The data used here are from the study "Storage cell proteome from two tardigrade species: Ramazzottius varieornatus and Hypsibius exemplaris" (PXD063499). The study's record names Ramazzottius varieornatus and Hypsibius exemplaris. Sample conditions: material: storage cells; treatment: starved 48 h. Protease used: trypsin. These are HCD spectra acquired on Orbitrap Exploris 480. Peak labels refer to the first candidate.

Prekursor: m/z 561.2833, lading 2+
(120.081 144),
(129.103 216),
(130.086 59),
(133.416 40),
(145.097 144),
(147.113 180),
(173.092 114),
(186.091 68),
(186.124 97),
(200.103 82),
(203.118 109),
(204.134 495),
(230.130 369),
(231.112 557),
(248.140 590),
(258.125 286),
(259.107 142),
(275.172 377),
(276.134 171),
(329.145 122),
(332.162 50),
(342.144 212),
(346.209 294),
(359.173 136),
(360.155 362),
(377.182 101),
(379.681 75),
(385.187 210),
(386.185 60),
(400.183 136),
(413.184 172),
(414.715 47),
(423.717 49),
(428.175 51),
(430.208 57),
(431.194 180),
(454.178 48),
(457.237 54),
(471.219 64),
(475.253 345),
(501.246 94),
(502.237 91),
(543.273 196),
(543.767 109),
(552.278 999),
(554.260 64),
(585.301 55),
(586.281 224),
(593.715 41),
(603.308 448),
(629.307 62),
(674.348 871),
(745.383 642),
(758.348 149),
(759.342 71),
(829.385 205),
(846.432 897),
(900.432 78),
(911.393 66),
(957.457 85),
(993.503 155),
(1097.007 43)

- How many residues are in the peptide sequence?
  The peptide is 11 residues long.

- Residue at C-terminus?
  Lysine, symbol K.

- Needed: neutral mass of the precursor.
  In daltons, 1120.552, from (m/z − 1.00728) × 2.

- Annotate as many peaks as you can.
  120.08 is imm(F) | 129.10 is y(1)-H2O | 130.09 is y(1)-NH3 | 145.10 is internal TA-CO | 147.11 is y(1) | 173.09 is internal TA | 186.12 is y(2)-H2O | 200.10 is internal AQ | 204.13 is y(2) | 248.14 is a(2) | 258.13 is b(2)-H2O | 259.11 is b(2)-NH3 | 275.17 is y(3) | 276.13 is b(2) | 329.15 is internal AQE | 346.21 is y(4) | 359.17 is b(3)-H2O | 360.16 is b(3)-NH3 | 377.18 is b(3) | 400.18 is internal AAQE | 414.72 is y(9)-H2O^2 | 423.72 is y(9)^2 | 430.21 is b(4)-H2O | 431.19 is b(4)-NH3 | 457.24 is y(5)-H2O | 475.25 is y(5) | 501.25 is b(5)-H2O | 552.28 is p-H2O^2 | 585.30 is y(6)-H2O | 586.28 is y(6)-NH3 | 603.31 is y(6) | 629.31 is b(6)-H2O | 674.35 is y(7) | 745.38 is y(8) | 758.35 is b(7)-H2O | 829.39 is b(8)-H2O | 846.43 is y(9) | 993.50 is y(10)

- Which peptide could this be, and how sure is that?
    QFTAAQEAAGK (99%)

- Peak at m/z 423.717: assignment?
  The identity of the m/z 423.717 peak is y(9)^2: the last 9 residues (TAAQEAAGK), charge 2+.